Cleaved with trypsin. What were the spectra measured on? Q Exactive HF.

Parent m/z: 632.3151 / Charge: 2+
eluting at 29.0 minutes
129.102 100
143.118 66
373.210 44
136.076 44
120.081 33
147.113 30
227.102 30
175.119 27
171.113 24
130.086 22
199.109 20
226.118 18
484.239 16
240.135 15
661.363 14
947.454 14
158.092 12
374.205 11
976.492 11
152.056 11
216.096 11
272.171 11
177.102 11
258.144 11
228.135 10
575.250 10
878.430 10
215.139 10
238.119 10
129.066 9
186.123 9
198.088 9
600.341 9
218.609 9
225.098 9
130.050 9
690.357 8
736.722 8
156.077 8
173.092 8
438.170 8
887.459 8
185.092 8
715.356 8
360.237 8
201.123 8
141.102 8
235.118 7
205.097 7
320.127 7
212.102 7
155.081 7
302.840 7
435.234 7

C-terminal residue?
Lysine, written K.

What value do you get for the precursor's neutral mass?
M = (m/z − 1.00728) × 2 = 1262.616 Da.

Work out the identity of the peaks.
129.10  y1-H2O
130.09  y1-NH3
136.08  immonium Y
143.12  a2
147.11  y1
171.11  b2
228.14  b3
258.14  y2-H2O
373.21  y3
484.24  y4-NH3
600.34  y5
715.36  y6
878.43  y7

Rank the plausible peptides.
AVGGTYDVQPEK
Confidence in the match: 99%

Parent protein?
tripeptidyl-peptidase II (IFM53868_07703, A0ABQ1B6N8, Aspergillus udagawae), residues 419 to 430; number of other genes with the same peptide: 4.

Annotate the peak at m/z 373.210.
Identity of m/z 373.210: y3 - the last 3 residues (PEK), charge 1+.

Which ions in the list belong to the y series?
y1, y3, y5, y6 and y7.